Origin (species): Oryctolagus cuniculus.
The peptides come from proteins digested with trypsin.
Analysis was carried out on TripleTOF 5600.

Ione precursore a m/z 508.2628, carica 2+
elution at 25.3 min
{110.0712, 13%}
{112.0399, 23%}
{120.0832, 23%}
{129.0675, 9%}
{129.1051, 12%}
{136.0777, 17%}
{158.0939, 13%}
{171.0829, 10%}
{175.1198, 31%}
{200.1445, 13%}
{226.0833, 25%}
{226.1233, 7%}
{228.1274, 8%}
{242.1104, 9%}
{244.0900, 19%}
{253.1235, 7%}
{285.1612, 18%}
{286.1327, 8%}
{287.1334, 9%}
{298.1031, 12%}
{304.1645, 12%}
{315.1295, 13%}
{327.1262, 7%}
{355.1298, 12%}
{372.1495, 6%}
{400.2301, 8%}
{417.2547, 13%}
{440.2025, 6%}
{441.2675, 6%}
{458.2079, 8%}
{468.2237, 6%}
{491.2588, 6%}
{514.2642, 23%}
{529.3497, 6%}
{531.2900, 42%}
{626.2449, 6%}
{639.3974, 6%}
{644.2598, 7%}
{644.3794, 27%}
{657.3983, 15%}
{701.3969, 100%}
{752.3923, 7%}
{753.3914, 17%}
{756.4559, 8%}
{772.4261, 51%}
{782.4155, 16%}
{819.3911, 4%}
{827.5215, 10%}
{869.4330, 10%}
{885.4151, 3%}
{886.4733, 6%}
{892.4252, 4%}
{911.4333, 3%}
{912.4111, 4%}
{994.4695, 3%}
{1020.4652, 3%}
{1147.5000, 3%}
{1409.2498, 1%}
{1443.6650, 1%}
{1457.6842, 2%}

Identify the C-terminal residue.
Arginine (R).

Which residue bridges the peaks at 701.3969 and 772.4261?
That is a gap of 71.0292, so it matches alanine (A) (residue mass 71.0371).

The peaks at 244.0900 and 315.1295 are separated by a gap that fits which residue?
A residue mass of 71.0371, that of alanine (A), matches the observed gap of 71.0395.

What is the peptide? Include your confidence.
[+42.0106]-SNAGLNLER [99%]

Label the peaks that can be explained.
[(701.3969, "y6+"), (772.4261, "y7+"), (531.2900, "y4+"), (175.1198, "y1+"), (644.3794, "y5+"), (226.0833, "b2-H2O+"), (514.2642, "y4-NH3+"), (244.0900, "b2+"), (315.1295, "b3+"), (158.0939, "y1-NH3+"), (355.1298, "b4-NH3+"), (298.1031, "b3-NH3+"), (304.1645, "y2+"), (869.4330, "y8-NH3+"), (129.0675, "internal AG"), (287.1334, "a3+"), (372.1495, "b4+"), (886.4733, "y8+")]

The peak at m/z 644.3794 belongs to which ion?
The identity of the m/z 644.3794 peak is y5+: the last 5 residues (LNLER), charge 1+.

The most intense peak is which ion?
mz=701.3969; ion=y6+; description=the last 6 residues (GLNLER), charge 1+

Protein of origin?
Bleomycin hydrolase (BLMH, A0A5F9C901), residues 2 to 10.

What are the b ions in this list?
b2, b3 and b4.